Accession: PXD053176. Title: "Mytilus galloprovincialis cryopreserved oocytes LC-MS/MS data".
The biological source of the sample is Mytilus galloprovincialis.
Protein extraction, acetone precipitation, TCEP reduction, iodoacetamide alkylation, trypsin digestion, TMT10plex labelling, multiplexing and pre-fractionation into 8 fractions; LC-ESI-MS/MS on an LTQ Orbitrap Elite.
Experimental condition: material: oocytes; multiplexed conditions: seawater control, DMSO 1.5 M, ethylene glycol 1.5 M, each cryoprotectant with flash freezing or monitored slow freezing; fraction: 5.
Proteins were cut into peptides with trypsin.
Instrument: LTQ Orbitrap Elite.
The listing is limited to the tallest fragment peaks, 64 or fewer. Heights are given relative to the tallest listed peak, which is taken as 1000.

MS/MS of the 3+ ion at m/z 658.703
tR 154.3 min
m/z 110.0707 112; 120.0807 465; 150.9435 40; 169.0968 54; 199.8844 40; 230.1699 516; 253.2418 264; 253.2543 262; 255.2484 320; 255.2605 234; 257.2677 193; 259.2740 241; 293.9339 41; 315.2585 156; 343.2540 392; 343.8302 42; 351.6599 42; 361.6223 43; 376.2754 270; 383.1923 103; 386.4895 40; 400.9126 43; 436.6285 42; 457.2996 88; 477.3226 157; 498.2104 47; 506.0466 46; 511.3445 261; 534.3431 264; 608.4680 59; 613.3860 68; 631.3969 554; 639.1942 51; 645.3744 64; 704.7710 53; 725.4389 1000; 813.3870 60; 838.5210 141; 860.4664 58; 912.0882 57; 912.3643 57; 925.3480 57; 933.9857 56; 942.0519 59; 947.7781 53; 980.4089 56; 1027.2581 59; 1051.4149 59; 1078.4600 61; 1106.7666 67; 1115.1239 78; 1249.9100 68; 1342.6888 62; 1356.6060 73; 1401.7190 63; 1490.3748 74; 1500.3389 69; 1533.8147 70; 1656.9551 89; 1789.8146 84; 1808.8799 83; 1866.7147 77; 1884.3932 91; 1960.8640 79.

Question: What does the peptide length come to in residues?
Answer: 14 residues.

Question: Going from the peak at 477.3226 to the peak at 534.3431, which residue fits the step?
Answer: A residue mass of 57.0215, that of glycine (G), matches the observed gap of 57.0205.

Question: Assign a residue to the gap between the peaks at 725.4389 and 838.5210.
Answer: The difference is 113.0821, which corresponds to leucine or isoleucine (L/I), residue mass 113.0841.

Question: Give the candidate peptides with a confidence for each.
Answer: [TMT6plex]-LPAVDLFENDPGTK[TMT6plex]
Confidence: 0.99

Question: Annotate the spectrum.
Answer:
imm. F: 120.0807
int PA: 169.0968
cleaved tag: 230.1699
a1+: 315.2585
b1+: 343.2540
y1+: 376.2754
int PAVD: 383.1923
y2+: 477.3226
b3+: 511.3445
y3+: 534.3431
y4-H2O+: 613.3860
y4+: 631.3969
b5+: 725.4389
b6+: 838.5210
y6+: 860.4664

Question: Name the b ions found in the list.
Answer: b1, b3, b5 and b6.

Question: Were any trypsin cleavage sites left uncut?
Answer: Missed cleavages: none.

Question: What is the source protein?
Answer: Peroxiredoxin-5 (MGAL_10B088510, A0A8B6GKK6), residues 40 to 53.

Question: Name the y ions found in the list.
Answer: y1, y2, y3, y4 and y6.